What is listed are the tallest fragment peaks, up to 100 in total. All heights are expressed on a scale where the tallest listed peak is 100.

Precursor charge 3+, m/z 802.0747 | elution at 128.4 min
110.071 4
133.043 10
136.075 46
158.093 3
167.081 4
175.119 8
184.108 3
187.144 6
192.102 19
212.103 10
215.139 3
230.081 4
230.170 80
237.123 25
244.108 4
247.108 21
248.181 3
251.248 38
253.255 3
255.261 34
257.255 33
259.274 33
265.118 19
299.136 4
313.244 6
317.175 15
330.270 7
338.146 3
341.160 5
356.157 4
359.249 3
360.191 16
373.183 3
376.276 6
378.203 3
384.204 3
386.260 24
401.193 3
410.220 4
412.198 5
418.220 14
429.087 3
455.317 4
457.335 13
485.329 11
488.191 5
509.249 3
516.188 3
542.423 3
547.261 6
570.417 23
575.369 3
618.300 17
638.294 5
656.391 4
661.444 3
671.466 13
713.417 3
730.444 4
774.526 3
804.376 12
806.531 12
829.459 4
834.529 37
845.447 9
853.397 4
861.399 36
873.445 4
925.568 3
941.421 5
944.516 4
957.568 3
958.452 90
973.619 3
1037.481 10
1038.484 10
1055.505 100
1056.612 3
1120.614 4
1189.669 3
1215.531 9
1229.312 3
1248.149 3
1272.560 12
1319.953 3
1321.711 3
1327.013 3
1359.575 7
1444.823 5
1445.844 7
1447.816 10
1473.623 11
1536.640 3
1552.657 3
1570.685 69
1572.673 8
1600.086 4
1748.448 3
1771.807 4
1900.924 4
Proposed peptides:
#1 YTLVK[TMT6plex]PNSGC[Carbamidomethyl]PPGWAEGWR (prob. 99%)
Mods: a TMT 6/10/11-plex tag on K5 and carbamidomethylation on C10
Monoisotopic mass: 2403.1997 Da
Backbone bonds with an ion: 15 of 18
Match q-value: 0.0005
Protein match: Apextrin C-terminal domain-containing protein (MGAL_10B026679, A0A8B6EPD9)
Protein positions: 25-43
Taxon: Mytilus galloprovincialis
Order not fixed by the main ion series: Y1-T2, V4-K5, G17-W18
Fragment assignments: 1055.505 y9, 958.452 y8, 230.170 cleaved tag, 1570.685 y14, 136.075 immonium Y, 834.529 b5, 861.399 y7, 237.123 a2, 570.417 internal LVK[TMT6plex], 247.108 b2-H2O, 265.118 b2, 618.300 y5, 360.191 b3-H2O, 418.220 y3, 671.466 internal TLVK[TMT6plex], 457.335 internal VK[TMT6plex], 806.531 a5, 1272.560 y11, 804.376 y6, 1473.623 y13, 1038.484 y9-NH3, 212.103 internal PN, 133.043 immonium C(cam), 1037.481 y9-H2O, 1215.531 y10, 175.119 y1, 1359.575 y12, 187.144 internal TL-CO, 547.261 y4, 941.421 y8-NH3, 638.294 internal PPGWAE, 341.160 internal PGW, 412.198 internal PGWA, 356.157 internal PNSG, 244.108 internal GW, 455.317 internal K[TMT6plex]P, 656.391 internal K[TMT6plex]PNS, 299.136 internal PNS, 378.203 b3, 1189.669 b9, 215.139 internal TL, 516.188 internal PNSGC[Carbamidomethyl], 158.093 y1-NH3, 509.249 internal PPGWA, 1552.657 y14-H2O, 184.108 internal PN-CO, 401.193 y3-NH3

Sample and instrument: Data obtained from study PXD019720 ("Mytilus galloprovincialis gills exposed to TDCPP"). The origin of the sample is Mytilus galloprovincialis. Sample details: run type: fraction series; material: gills; mixed conditions: control, solvent control (acetone) and TDCPP 10 µg/L at 7 and 28 days; extract: high pH reversed-phase peptide fraction; fraction: fraction 6. Enzyme: trypsin. Data acquired on LTQ Orbitrap Elite.